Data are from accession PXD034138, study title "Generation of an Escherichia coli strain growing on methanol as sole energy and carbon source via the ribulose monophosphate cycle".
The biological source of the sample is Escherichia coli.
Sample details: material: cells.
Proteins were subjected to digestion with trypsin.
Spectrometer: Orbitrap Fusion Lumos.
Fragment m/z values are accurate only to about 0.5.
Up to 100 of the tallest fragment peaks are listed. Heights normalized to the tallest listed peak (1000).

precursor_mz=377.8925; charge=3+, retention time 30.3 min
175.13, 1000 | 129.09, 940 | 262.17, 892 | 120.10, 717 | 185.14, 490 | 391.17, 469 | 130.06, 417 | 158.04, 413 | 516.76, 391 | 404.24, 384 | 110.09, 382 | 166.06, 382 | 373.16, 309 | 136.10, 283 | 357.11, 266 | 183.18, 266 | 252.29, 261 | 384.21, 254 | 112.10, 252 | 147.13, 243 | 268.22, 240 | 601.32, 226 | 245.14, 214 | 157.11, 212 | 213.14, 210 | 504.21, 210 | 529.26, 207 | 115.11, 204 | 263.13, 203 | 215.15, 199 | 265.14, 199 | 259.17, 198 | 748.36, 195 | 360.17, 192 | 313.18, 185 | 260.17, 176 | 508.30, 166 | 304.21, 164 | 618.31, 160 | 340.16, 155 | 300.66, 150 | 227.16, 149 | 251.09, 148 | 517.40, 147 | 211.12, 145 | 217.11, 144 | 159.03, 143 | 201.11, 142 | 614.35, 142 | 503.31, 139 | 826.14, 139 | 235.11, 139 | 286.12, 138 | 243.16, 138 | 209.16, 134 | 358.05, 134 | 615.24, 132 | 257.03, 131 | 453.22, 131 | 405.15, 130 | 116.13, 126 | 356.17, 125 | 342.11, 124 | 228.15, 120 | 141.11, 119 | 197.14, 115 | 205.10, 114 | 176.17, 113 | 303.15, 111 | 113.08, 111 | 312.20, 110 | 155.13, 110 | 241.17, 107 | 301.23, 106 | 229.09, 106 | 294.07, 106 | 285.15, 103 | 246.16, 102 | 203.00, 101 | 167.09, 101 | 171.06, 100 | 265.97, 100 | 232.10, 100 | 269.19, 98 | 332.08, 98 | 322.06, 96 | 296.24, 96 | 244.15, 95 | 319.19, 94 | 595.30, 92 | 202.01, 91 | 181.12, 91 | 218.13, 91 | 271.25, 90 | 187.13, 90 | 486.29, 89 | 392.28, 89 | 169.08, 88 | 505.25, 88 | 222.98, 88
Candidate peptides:
1) VKRFPIESR, 99%
Molecular formula: C51H86N16O13
Theoretical neutral mass: 1130.6560 Da
Taxon: Escherichia coli
Observed mass: 1130.656 Da
Interpreted peaks:
y1: 175.13
y2: 262.17
y3: 391.17
y4: 504.21
y5: 601.32
y5 2+: 301.23
y6: 748.36
y8 2+: 516.76
b3: 384.21
y1-H2O: 157.11
y1-NH3: 158.04
y2-NH3: 245.14
y3-H2O: 373.16
b2-NH3: 211.12
immonium F: 120.10
y3 M+1: 392.28
y4 M+1: 505.25